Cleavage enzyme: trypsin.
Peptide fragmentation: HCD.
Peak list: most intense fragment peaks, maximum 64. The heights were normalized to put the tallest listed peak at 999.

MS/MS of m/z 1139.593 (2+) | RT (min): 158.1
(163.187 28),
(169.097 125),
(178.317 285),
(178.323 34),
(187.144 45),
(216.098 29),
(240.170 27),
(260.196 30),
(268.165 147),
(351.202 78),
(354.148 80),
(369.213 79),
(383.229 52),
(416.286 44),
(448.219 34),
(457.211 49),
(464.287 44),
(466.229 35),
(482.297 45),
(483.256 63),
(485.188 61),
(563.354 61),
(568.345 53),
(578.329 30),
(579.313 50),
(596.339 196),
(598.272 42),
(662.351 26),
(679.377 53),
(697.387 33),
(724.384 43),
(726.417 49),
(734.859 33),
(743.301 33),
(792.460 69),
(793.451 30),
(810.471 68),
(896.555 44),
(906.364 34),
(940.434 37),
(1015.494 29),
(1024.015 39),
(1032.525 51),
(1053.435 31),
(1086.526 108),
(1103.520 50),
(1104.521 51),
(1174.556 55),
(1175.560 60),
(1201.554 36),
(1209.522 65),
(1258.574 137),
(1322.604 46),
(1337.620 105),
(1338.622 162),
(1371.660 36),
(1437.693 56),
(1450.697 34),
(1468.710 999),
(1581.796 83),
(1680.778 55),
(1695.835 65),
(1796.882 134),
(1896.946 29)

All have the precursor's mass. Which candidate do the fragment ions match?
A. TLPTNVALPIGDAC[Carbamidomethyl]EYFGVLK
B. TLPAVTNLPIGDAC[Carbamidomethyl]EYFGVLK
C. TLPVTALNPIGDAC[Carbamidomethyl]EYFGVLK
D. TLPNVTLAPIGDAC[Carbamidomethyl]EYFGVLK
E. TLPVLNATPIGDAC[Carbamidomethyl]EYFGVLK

Pick B, TLPAVTNLPIGDAC[Carbamidomethyl]EYFGVLK.

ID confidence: 99%
Ion assignments: {"260.196": "y2 +LK", "416.286": "y4 +GV", "563.354": "y5 +F", "726.417": "y6 +Y", "1015.494": "y8 +C[Carbamidomethyl]E", "1086.526": "y9 +A", "1201.554": "y10 +D", "1258.574": "y11 +G", "1371.660": "y12 +I", "1468.710": "y13 +P", "734.859": "y13++", "1581.796": "y14 +L", "1695.835": "y15 +N", "1796.882": "y16 +T", "1032.525": "y19++ +PAV", "383.229": "b4", "482.297": "b5 +V", "697.387": "b7 +TN", "810.471": "b8 +L", "1450.697": "y13-H2O", "1024.015": "y19-NH3++", "464.287": "b5-H2O", "679.377": "b7-H2O", "792.460": "b8-H2O", "793.451": "b8-NH3", "187.144": "a2", "169.097": "internal-PA", "216.098": "internal-TN", "268.165": "internal-PAV", "369.213": "internal-PAVT", "483.256": "internal-PAVTN", "596.339": "internal-PAVTNL"}